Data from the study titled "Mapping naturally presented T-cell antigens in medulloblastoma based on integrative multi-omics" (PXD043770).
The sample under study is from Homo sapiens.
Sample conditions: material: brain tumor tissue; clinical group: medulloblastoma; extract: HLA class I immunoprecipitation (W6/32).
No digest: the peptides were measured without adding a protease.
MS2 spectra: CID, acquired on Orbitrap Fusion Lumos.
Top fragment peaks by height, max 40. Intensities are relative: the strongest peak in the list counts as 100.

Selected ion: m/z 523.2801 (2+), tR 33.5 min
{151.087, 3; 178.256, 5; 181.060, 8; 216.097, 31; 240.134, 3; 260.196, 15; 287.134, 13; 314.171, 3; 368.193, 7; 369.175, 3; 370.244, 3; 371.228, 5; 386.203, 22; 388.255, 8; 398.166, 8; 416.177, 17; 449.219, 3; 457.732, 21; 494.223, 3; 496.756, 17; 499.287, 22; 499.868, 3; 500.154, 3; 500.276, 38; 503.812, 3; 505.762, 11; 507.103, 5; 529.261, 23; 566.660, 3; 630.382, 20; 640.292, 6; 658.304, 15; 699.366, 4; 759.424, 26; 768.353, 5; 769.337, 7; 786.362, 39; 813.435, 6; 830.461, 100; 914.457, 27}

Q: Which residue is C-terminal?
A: Leucine or isoleucine, symbol L/I.

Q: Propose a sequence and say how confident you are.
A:
#1 SQAEIEQKI - very high

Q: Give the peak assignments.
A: 830.46 = y7, 786.36 = b7, 500.28 = y4-NH3, 216.10 = b2, 914.46 = b8, 759.42 = y6, 529.26 = b5, 499.29 = y4-H2O, 386.20 = internal-EQK, 457.73 = b8^2, 630.38 = y5, 416.18 = b4, 260.20 = y2, 658.30 = b6, 287.13 = b3, 398.17 = b4-H2O, 388.26 = y3, 769.34 = b7-NH3, 368.19 = internal-EQK-H2O, 640.29 = b6-H2O, 813.44 = y7-NH3, 371.23 = y3-NH3, 768.35 = b7-H2O, 370.24 = y3-H2O, 449.22 = b8-NH3^2, 314.17 = internal-AEI